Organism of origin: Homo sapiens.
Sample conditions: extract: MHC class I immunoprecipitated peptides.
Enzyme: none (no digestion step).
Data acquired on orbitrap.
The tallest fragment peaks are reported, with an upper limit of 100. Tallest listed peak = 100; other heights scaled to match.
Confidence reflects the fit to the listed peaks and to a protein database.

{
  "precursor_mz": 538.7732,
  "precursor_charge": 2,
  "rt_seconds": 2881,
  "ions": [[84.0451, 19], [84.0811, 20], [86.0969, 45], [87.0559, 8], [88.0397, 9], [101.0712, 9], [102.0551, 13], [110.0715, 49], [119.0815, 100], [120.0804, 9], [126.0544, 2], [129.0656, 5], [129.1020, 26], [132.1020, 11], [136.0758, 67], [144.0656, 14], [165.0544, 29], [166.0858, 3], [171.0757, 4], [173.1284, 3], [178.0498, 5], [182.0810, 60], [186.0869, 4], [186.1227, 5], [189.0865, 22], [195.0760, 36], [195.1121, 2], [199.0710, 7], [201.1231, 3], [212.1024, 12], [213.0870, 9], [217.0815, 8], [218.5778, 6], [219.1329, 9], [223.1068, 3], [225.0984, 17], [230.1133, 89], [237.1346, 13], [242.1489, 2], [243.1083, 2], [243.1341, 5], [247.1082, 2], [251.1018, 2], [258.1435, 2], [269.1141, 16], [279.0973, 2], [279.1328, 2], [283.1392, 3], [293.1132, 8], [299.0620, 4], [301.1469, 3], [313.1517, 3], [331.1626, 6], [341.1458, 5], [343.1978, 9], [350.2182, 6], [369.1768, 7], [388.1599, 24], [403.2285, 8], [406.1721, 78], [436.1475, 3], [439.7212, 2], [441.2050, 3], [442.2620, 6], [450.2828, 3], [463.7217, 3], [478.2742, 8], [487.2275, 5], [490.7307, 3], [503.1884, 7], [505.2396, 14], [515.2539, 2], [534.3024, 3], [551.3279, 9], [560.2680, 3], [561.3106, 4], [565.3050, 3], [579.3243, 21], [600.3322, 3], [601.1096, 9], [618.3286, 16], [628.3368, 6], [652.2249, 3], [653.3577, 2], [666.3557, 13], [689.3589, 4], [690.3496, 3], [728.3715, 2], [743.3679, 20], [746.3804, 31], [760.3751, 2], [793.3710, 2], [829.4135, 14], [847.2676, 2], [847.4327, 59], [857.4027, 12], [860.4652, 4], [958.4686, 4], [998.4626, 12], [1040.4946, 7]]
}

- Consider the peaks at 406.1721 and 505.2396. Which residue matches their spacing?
  Subtraction gives 99.0675, which matches the residue mass of valine (V) (99.0684).

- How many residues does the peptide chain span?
  The peptide has 10 residues.

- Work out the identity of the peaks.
  182.0810 y1
269.1141 y2
406.1721 y3
505.2396 y4
618.3286 y5
689.3589 y6
746.3804 y7
847.4327 y8
230.1133 b2
331.1626 b3
251.1018 y2-H2O
388.1599 y3-H2O
487.2275 y4-H2O
728.3715 y7-H2O
829.4135 y8-H2O
958.4686 y9-NH3
212.1024 b2-H2O
213.0870 b2-NH3
313.1517 b3-H2O
441.2050 b5-H2O
653.3577 b7-H2O
439.7212 b9-NH3(2+)
129.0656 int(GA)
225.0984 int(HS)
237.1346 int(VH)
242.1489 int(GAL)
343.1978 int(TGAL)
350.2182 int(LVH)
84.0451 imm. Q-NH3
86.0969 imm. L/I
101.0712 imm. Q
110.0715 imm. H
136.0758 imm. Y

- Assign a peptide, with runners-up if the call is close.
  TQTGALVHSY (0.99)